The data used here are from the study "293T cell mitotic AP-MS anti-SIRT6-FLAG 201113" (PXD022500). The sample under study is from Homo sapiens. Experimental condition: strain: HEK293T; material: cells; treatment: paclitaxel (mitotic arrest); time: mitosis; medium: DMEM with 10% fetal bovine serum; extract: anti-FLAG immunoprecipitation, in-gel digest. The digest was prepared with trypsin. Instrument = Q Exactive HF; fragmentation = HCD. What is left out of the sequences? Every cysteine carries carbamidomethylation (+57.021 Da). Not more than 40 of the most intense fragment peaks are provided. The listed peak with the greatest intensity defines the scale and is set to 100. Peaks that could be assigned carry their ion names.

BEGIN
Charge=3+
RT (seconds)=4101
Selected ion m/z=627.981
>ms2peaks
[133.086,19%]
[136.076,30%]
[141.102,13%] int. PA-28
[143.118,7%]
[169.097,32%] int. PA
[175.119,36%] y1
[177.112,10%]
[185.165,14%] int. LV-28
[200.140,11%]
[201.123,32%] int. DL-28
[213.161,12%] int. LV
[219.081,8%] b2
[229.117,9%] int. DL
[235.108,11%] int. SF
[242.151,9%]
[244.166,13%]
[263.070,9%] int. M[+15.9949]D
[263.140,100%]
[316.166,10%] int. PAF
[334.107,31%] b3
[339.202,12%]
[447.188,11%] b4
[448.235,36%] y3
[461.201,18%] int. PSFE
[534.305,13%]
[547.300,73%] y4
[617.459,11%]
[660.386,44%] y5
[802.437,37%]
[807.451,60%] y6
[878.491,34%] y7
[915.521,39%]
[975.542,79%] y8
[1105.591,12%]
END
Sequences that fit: {"AM[+15.9949]DLPSFEPAFLVLCR": "99%"}
Mods: oxidation on M2; Calculated mass: 1880.9165 Da; Bonds covered: 10 of 15; Observed mass: 1880.921 Da